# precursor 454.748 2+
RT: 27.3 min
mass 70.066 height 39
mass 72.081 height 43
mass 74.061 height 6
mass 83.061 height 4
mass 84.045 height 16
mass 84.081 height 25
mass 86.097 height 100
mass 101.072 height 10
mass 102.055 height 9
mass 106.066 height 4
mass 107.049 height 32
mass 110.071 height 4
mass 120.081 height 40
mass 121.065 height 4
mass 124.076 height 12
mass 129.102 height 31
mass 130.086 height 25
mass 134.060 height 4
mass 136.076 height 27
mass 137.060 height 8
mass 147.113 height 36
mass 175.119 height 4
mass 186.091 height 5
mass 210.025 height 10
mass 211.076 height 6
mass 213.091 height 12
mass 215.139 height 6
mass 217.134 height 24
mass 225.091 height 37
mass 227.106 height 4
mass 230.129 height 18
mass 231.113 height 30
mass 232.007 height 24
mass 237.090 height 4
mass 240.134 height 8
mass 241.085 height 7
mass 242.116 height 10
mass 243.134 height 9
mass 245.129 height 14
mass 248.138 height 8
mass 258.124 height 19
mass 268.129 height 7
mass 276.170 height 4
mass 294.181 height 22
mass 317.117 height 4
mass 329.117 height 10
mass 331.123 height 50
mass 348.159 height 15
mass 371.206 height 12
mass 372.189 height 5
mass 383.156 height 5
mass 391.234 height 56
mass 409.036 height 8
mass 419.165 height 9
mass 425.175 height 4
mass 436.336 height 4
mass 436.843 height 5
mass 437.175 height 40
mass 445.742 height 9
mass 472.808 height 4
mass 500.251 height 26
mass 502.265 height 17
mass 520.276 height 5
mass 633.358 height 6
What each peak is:
- y1 +K, 147.113
- y2 +F, 294.181
- y3 +P, 391.234
- y4 +E, 520.276
- y5 +L, 633.358
- y1-H2O, 129.102
- y1-NH3, 130.086
- y2-H2O, 276.170
- y4-H2O, 502.265
- b2-H2O, 258.124
- b3-H2O, 371.206
- b3-NH3, 372.189
- b4-H2O, 500.251
- a1, 101.072
- a2, 248.138
- prec-H2O²⁺, 445.742
- internal LE-CO, 215.139
- internal PF-CO, 217.134
- internal LE, 243.134
- internal PF, 245.129
- immonium P, 70.066
- immonium E-H2O, 84.045
- immonium K-NH3, 84.081
- immonium L/I, 86.097
- immonium E, 102.055
- immonium F, 120.081
Plausible peptides:
#1 QFLEPFK | 0.99
Modified residues: none | Molecular formula: C45H65N9O11 | Theoretical neutral mass: 907.4804 Da | Matched intensity: 54% | Taxon: Plasmodium falciparum | Observed mass: 907.481 Da

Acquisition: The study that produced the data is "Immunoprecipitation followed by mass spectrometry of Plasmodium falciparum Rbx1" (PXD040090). The biological source of the sample is Plasmodium falciparum 3D7. Sample details: genotype: episomal PfRbx1-myc expression; treatment: Myc-Trap immunoprecipitation; extract: anti-Myc immunoprecipitate eluate. Proteins were digested with trypsin. Run on Q Exactive HF, fragmented with HCD.